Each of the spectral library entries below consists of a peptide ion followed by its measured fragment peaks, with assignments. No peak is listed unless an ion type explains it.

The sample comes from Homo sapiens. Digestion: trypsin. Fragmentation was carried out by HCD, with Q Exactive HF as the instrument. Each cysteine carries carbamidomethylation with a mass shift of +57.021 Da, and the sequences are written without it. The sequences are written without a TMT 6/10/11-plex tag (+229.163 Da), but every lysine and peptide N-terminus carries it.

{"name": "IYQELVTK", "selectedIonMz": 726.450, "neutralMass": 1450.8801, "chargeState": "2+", "x": [230.170,376.276,136.076,343.254,763.417,315.259,477.323,876.503,506.318,634.376,689.474,735.423,576.392,1109.641,975.572], "I": [1000,260,245,197,187,176,161,118,96,88,77,69,64,62,59], "assignment": ["cleaved tag","y1","imm Y","b1","b4","a1","y2","b5","b2","b3","y4","a4","y3","y7","b6"]}
Estimated confidence: 99%

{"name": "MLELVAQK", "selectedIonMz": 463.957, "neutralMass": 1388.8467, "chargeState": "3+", "x": [603.337,376.276,716.421,230.170,575.371,474.295,361.210,504.334,575.343,487.308,688.426,333.216,244.157,446.299,815.490,657.416,486.323,674.441,558.345,200.103,359.249], "I": [1000,369,334,303,276,245,219,172,140,133,78,57,46,45,31,25,23,22,20,19,10], "assignment": ["b3","y1","b4","cleaved tag","y3","b2","b1","y2","a3","y2-NH3","a4","a1","y2-NH3++","a2","b5","y4-NH3","y2-H2O","y4","y3-NH3","internal AQ","y1-NH3"]}
Estimated confidence: 99%

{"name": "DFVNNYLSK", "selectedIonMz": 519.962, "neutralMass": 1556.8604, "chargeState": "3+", "x": [136.076,463.308,492.266,230.170,376.276,705.377,576.392,819.419,345.197,591.334,464.271,120.081,791.425,563.339,677.382,802.392,558.381,739.455], "I": [1000,962,697,626,514,475,402,376,361,318,195,191,150,130,104,67,36,32], "assignment": ["imm Y","y2","b2","cleaved tag","y1","b4","y3","b5","b1","b3","a2","imm F","a5","a3","a4","b5-NH3","y3-H2O","y4"]}
Estimated confidence: 99%

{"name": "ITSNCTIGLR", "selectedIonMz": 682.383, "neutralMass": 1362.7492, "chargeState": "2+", "x": [230.170,175.119,1021.508,158.092,315.259,906.456,645.377,343.254,112.087,805.406,920.461,444.302,1076.562,328.198,531.332,133.043,878.456], "I": [1000,389,147,144,114,106,104,94,64,63,58,56,51,50,48,40,37], "assignment": ["cleaved tag","y1","y9","y1-NH3","a1","b6","b4","b1","imm R-NH3","b5","y8","b2","b8","y3-NH3","b3","imm C(cam)","a6"]}
Estimated confidence: 99%

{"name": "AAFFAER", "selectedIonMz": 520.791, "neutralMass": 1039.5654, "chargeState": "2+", "x": [175.119,230.170,120.081,666.381,372.244,301.207,158.092,491.318,638.386,273.212,737.418,219.113,112.087,740.372,366.181,191.118,201.087,344.249,287.135,358.172,505.241,295.144,173.092,669.336,375.199,267.149], "I": [1000,876,800,541,523,315,290,223,186,180,176,161,146,142,130,114,108,96,94,83,81,69,68,64,53,52], "assignment": ["y1","cleaved tag","imm F","b4","b2","b1","y1-NH3","a3","a4","a1","b5","internal AF","imm R-NH3","y6","internal AFF","internal AF-CO","internal AE","a2","y2-NH3","y3-NH3","y4-NH3","internal FF","internal AE-CO","y5","y3","internal FF-CO"]}
Estimated confidence: 95%